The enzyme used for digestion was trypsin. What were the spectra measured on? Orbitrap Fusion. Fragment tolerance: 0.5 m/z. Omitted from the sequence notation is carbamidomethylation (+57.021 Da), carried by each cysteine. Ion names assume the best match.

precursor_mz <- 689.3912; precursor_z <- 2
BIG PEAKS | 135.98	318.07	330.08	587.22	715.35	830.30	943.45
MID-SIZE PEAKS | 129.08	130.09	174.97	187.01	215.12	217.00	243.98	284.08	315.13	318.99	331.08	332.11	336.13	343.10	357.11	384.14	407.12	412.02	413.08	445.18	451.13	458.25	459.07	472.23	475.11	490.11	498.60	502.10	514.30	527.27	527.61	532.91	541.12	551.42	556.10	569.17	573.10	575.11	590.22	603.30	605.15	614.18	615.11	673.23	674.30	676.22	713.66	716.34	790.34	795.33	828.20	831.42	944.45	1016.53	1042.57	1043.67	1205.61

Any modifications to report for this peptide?
The answer is no.

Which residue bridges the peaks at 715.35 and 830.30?
Gap: 114.95 | Match: aspartate (D) | Residue mass: 115.03

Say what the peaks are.
174.97,y1+ +R
458.25,y4+ +GII
587.22,y5+ +E
715.35,y6+ +K
830.30,y7+ +D
943.45,y8+ +I
472.23,y8++
1042.57,y9+ +V
1205.61,y10+ +Y
603.30,y10++
336.13,b3+ +ATY
384.14,y3-NH3+
318.07,b3-H2O+
407.12,a4+
135.98,imm Y
716.34,y6+ M+1
831.42,y7+ M+1
944.45,y8+ M+1
1043.67,y9+ M+1

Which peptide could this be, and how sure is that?
ATYVIDKEGIIR, 0.99